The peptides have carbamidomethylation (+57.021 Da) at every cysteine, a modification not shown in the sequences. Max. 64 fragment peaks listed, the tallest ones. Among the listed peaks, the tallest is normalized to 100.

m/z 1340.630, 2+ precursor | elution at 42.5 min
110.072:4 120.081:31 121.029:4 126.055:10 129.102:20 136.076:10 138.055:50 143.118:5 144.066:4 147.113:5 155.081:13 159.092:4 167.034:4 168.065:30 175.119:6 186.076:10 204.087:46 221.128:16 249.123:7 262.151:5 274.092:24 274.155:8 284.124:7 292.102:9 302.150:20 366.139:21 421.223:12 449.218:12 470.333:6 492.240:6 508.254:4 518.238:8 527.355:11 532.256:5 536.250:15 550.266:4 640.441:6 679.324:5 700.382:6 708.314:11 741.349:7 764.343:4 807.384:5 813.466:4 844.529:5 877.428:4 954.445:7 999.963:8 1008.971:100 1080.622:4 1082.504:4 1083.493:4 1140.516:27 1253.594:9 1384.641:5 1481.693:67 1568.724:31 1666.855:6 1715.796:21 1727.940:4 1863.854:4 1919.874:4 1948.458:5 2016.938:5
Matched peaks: 1008.971 y(18)^2+ | 1481.693 y(13) | 120.081 F immonium | 1568.724 y(14) | 1140.516 y(10) | 1715.796 y(15) | 302.150 int(FPG) | 221.128 int(TF-CO) | 536.250 int(PGFFS) | 155.081 int(PG) | 449.218 int(FPGF) | 708.314 y(6) | 1253.594 y(11) | 999.963 y(18)-H2O^2+ | 954.445 y(8) | 249.123 int(TF) | 741.349 y(13)^2+ | 492.240 y(4) | 175.119 y(1) | 807.384 y(7) | 2016.938 y(18) | 262.151 y(2) | 1384.641 y(12) | 1083.493 y(9) | 1082.504 y(19)^2+ | 1919.874 y(17)
Candidate: [+42.0106]-STGKTFPGFFSPMLGEFVSETESR
ID confidence: almost certain, 98%
Intensity explained: 54%
Cleavages seen: 16 of 23
Source protein: Fibrinogen alpha chain (FGA, P02671)
Position in protein: 524-547
Taxon: Homo sapiens

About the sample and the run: Sample species: Homo sapiens. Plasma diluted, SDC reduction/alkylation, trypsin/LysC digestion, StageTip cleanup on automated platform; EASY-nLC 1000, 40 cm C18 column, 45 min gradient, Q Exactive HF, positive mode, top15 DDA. The sample: material: blood plasma; clinical group: obesity; extract: undepleted plasma digest. Precursors were fragmented using HCD.